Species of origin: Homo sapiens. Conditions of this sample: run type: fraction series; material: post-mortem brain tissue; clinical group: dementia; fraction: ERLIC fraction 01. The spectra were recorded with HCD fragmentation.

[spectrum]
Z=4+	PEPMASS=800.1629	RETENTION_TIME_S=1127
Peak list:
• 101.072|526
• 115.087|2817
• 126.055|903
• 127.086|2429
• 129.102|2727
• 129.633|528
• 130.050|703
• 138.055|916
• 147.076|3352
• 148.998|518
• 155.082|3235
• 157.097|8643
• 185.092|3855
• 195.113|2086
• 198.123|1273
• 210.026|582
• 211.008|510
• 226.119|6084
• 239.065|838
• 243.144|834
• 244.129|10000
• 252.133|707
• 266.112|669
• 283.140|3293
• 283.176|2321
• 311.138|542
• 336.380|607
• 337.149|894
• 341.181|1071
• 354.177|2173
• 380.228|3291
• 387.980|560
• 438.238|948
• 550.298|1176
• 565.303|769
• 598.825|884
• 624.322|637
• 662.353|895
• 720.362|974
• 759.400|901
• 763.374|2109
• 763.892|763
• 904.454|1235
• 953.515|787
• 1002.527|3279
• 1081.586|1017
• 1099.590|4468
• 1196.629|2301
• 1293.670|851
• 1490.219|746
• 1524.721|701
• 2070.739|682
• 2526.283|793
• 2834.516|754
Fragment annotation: imm(Q) (101.072) | internal-PG-CO (127.086) | y1-NH3 (130.050) | y1 (147.076) | internal-PG (155.082) | a2 (157.097) | b2 (185.092) | internal-PP (195.113) | y2-H2O (226.119) | y2 (244.129) | internal-PPG (252.133) | internal-PQG (283.140) | internal-PGK (283.176) | y3 (341.181) | internal-QPQ (354.177) | internal-PPGK (380.228) | y4 (438.238) | y11++ (550.298) | y12++ (598.825) | y7 (720.362) | y10 (1002.527) | y11 (1099.590) | y12 (1196.629)
Best candidate: SPPGKPQGPPPQGGNQPQGPPPPPGKPQGPPPQ isolated at M+1
Posterior probability: 45%
Alternative assignments: SPPGKPQGPPPQGGN(+0.98)QPQGPPPPPGKPQGPPPQ [15%]; SPPGKPQ(+0.98)GPPPQGGNQPQGPPPPPGKPQGPPPQ [10%]; SPPGKPQGPPPQGGNQ(+0.98)PQGPPPPPGKPQGPPPQ [10%]